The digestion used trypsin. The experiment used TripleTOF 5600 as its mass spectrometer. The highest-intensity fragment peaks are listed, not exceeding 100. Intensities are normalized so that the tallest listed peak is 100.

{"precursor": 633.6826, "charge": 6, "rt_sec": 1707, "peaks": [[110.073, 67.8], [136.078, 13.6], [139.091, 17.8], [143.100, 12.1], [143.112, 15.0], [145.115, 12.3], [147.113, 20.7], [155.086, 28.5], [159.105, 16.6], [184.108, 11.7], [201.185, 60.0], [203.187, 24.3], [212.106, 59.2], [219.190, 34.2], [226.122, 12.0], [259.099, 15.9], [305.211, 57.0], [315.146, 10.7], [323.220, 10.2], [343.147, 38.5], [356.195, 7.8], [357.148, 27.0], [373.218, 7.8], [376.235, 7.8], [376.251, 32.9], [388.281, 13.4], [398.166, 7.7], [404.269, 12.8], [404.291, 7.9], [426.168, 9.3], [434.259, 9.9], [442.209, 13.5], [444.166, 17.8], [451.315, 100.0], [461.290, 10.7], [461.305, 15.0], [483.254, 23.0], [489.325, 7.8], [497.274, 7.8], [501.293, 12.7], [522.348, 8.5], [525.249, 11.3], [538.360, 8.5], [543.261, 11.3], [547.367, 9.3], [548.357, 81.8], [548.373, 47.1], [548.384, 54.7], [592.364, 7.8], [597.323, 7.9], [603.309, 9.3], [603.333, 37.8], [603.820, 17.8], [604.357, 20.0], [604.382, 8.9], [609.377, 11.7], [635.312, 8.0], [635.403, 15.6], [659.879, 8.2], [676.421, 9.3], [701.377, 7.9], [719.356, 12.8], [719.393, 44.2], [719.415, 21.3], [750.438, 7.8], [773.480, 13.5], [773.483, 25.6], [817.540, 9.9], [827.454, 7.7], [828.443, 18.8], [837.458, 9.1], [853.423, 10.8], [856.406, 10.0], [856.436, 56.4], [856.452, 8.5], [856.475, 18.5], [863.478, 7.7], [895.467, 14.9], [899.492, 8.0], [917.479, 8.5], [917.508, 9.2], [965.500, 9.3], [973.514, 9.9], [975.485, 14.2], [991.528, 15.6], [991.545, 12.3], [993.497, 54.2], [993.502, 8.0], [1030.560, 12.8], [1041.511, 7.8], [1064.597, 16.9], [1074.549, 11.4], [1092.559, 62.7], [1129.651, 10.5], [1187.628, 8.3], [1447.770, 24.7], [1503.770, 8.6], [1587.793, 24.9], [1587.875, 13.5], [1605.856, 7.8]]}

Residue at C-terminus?
Lysine, written K.

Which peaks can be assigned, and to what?
451.315 is y1+ | 548.373 is y2+ | 635.403 is y3+ | 750.438 is y4+ | 837.458 is y5+ | 991.528 is y7+ | 376.251 is b1+ | 489.325 is b2+ | 604.357 is b3+ | 719.393 is b4+ | 856.452 is b5+ | 993.502 is b6+ | 1092.559 is b7+ | 603.333 is b8++ | 659.879 is b9++ | 1447.770 is b10+ | 1605.856 is b12+ | 973.514 is y7-H2O+ | 701.377 is b4-H2O+ | 975.485 is b6-H2O+ | 1074.549 is b7-H2O+ | 1187.628 is b8-H2O+ | 1587.875 is b12-H2O+ | 442.209 is int. PNMV | 543.261 is int. PNMVT | 110.073 is imm H | 305.211 is cleaved tag

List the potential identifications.
[iTRAQ8plex]-ALN[Deamidated]DHHVLLEGTLLK[iTRAQ8plex]PNMVTPGSDSPK[iTRAQ8plex]
How sure: 98%

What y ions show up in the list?
y1, y2, y3, y4, y5 and y7.

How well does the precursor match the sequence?
Error -11.6 ppm vs. calculated m/z 633.6900.